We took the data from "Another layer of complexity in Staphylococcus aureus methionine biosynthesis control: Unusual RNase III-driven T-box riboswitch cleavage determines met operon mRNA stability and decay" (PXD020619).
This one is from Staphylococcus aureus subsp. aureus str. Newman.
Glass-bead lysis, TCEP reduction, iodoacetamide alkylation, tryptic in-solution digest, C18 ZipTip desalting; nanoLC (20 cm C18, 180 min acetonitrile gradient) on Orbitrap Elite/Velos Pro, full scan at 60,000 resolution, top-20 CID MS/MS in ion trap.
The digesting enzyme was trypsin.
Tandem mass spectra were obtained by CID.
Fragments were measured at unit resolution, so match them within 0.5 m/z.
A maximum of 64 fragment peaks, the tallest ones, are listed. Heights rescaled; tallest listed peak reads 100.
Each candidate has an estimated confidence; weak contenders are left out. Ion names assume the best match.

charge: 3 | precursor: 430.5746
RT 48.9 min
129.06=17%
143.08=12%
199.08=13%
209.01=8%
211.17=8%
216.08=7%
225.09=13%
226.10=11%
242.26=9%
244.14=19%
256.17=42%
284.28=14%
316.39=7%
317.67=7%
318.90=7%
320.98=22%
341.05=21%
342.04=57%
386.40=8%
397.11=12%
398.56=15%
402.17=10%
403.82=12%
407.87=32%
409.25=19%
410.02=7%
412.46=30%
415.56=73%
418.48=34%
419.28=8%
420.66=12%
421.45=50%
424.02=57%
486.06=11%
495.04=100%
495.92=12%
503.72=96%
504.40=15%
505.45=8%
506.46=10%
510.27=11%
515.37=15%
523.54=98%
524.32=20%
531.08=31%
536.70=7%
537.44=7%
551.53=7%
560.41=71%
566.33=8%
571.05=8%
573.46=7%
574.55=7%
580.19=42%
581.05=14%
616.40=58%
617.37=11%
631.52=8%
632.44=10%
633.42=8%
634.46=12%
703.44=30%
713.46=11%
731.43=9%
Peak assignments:
  129.06 y(1)-H2O
  143.08 a(1)
  244.14 y(2)-NH3
  256.17 a(2)
  284.28 b(2)
  317.67 y(5)²⁺
  397.11 b(6)²⁺
  503.72 y(8)²⁺
  506.46 b(8)-H2O²⁺
  515.37 b(8)²⁺
  560.41 y(9)²⁺
  634.46 y(5)
  731.43 y(6)
Best match: (cam)-LLQFPHVHNK
Probability correct: 85%
Modifications: carbamidomethylation on the N-terminus | Chemical formula: C60H92N18O14 | Precursor mass error: -1.6 ppm | Organism: Staphylococcus aureus | Precursor neutral mass: 1288.702 Da | Order taken from the database: Q3-F4, V7-H8, N9-K10